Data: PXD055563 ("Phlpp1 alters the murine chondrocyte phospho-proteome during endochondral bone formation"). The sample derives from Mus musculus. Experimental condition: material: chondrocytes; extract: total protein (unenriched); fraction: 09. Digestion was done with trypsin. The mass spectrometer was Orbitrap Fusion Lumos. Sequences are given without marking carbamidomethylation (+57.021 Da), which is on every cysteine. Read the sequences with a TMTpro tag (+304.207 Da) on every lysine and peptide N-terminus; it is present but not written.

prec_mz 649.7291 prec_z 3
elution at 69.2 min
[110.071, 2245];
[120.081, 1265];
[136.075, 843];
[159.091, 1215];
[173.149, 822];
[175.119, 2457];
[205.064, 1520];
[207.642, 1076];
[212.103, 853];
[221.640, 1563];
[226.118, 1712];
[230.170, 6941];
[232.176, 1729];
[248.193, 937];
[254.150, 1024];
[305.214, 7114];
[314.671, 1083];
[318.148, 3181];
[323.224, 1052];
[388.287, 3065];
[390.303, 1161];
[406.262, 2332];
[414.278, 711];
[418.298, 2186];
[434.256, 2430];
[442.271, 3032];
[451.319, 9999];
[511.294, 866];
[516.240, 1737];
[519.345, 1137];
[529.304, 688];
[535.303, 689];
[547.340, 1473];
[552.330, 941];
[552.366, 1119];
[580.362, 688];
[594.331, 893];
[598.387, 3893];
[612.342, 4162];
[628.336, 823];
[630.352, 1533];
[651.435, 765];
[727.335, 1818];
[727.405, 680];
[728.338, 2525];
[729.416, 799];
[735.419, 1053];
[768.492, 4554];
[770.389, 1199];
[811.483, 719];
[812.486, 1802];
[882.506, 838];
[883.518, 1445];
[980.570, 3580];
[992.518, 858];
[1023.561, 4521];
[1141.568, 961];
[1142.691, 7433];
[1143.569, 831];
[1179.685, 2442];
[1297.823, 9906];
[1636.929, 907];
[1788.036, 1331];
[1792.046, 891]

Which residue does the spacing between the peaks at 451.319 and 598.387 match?
The separation is 147.068, consistent with phenylalanine (F) at residue mass 147.068.

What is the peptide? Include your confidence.
ETKPN[+0.9840]GIFK, 99%

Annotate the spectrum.
- y1, 451.319
- y2, 598.387
- y4, 768.492
- y5, 883.518
- y6, 980.570
- b1, 434.256
- b2, 535.303
- b5, 1179.685
- a1, 406.262
- immonium F, 120.081
- intact tag, 305.214

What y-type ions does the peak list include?
y1, y2, y4, y5 and y6.